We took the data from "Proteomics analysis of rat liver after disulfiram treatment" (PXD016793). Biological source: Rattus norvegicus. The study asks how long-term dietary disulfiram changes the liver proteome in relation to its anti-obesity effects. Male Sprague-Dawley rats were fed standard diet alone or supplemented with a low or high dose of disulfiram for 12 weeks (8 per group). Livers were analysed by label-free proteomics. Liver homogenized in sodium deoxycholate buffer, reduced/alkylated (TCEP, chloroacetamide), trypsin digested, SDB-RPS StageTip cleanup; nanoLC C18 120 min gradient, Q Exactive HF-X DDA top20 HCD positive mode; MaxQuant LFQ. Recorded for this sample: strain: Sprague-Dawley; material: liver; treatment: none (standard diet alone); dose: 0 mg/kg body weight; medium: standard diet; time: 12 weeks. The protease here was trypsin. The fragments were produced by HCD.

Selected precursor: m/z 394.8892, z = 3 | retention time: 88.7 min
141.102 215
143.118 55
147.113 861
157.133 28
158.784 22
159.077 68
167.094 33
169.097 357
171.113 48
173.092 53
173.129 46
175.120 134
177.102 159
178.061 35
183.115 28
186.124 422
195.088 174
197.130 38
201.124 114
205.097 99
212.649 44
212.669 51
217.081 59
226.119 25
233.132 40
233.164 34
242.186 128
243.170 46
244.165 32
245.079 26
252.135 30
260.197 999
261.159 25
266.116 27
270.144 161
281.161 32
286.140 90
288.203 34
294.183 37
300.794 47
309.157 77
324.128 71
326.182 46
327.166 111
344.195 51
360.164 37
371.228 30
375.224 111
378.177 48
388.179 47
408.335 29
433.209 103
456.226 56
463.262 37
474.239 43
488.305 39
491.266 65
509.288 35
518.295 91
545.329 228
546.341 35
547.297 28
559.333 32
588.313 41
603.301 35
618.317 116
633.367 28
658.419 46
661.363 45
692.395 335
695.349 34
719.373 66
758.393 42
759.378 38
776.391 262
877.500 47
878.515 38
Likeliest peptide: FGTK[Carbamidomethyl]FGLDLK [moderate, 75%]
Neutral mass: 1181.646 Da
Ion assignments: 143.118 [internal GL-CO], 147.113 [y(1)], 159.077 [internal GT], 171.113 [internal GL], 177.102 [a(2)], 205.097 [b(2)], 242.186 [y(2)-H2O], 243.170 [y(2)-NH3], 260.197 [y(2)], 286.140 [internal GLD], 326.182 [internal GTK[Carbamidomethyl]-H2O], 344.195 [internal GTK[Carbamidomethyl]], 375.224 [y(3)], 433.209 [internal FGLD], 463.262 [a(4)], 474.239 [b(4)-NH3], 488.305 [y(4)], 491.266 [b(4)], 509.288 [y(9)-H2O^2+], 518.295 [y(9)^2+], 545.329 [y(5)], 692.395 [y(6)], 695.349 [b(6)]